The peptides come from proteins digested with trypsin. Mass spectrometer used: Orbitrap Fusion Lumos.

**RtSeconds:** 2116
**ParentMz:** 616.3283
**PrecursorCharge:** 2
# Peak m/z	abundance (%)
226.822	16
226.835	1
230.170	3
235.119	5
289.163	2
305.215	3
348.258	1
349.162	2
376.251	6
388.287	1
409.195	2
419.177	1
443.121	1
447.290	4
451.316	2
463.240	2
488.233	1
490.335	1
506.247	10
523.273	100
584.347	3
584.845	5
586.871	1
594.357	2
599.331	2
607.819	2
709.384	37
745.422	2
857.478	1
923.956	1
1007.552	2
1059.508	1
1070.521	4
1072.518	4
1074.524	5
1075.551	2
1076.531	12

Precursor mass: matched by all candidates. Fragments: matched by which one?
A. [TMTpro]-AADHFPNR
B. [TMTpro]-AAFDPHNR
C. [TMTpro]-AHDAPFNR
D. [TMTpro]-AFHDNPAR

Option: B; peptide: [TMTpro]-AAFDPHNR. Matched fragment ions of the b and y series: 3 for A, 6 for B, 2 for C and 1 for D.

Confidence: fairly high
Ions assigned:
523.273 y4+
709.384 b4+
506.247 y4-NH3+
376.251 b1+
235.119 internal PH
447.290 b2+
305.215 tag ion
289.163 y2+
409.195 y3-NH3+
594.357 b3+
607.819 precursor-NH3++
349.162 internal PHN
348.258 a1+